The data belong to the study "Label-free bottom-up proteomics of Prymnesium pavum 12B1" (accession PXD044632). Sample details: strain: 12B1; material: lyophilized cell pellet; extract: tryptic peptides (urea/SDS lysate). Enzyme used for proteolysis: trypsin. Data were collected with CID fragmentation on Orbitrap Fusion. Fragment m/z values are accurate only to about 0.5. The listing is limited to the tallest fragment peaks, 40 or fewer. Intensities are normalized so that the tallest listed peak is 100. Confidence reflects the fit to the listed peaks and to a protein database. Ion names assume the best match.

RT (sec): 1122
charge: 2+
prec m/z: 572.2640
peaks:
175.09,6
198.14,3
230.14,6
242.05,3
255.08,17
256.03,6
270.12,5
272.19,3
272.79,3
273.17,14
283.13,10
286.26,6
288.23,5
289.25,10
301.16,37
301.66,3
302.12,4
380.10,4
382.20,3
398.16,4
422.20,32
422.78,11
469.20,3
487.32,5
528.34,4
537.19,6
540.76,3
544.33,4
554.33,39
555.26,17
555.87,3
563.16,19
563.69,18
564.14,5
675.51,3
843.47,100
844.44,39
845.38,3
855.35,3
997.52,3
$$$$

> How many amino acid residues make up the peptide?
The peptide is 13 residues long.

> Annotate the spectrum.
b3 230.14, y3-NH3 272.19, a4 273.17, b4-H2O 283.13, y3 289.25, b4 301.16, b5-H2O 380.10, b5 398.16, y9 2+ 422.20, b6 469.20, y6-H2O 528.34, precursor-H2O 2+ 563.16, y7 675.51, y9 843.47, y9 M+1 844.44, b10 855.35, b12 997.52

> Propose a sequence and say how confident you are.
GDGAPAEDAAAAK, 99%